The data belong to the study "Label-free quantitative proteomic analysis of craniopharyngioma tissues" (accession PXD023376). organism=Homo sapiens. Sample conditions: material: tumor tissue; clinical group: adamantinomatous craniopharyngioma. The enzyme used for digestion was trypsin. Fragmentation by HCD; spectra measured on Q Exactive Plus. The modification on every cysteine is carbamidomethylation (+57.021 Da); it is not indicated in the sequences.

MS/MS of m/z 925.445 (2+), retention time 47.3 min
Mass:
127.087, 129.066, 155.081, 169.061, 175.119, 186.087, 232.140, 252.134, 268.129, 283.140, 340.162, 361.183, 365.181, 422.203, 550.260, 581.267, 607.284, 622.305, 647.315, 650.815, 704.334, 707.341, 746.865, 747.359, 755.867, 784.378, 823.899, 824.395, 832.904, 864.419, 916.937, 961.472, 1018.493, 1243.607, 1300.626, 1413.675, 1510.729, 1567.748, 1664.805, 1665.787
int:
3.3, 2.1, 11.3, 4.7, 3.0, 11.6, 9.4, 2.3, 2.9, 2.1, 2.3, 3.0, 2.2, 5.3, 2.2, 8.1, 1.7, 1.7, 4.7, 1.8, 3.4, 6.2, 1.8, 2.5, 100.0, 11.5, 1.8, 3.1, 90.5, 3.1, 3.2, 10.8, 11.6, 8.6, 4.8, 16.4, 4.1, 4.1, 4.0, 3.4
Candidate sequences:
#1 GQPGPP(ox)GPQGPP(ox)GIGYEGR - 75%
Explained peaks:
* 755.87 = y15^2+
* 832.90 = y17^2+
* 1413.68 = y14
* 1018.49 = y10
* 186.09 = b2
* 784.38 = y16^2+
* 155.08 = internal PG
* 961.47 = y9
* 232.14 = y2
* 1243.61 = y12
* 581.27 = y5
* 707.34 = y14^2+
* 422.20 = internal PGPP(ox)G
* 1300.63 = y13
* 169.06 = b2-17
* 1510.73 = y15
* 1567.75 = y16
* 1664.81 = y17
* 704.33 = b8
* 127.09 = internal PG-28
* 916.94 = precursor-17^2+
* 824.40 = y17-17^2+
* 864.42 = y8
* 175.12 = y1
* 361.18 = y3
* 268.13 = internal GPP(ox)
* 747.36 = y15-17^2+
* 252.13 = internal PGP
* 340.16 = b4
* 365.18 = internal PGPP(ox)
* 550.26 = b6
* 283.14 = b3
* 650.82 = y13^2+
* 746.87 = y15-18^2+
* 823.90 = y17-18^2+
* 607.28 = b7
* 622.31 = y12^2+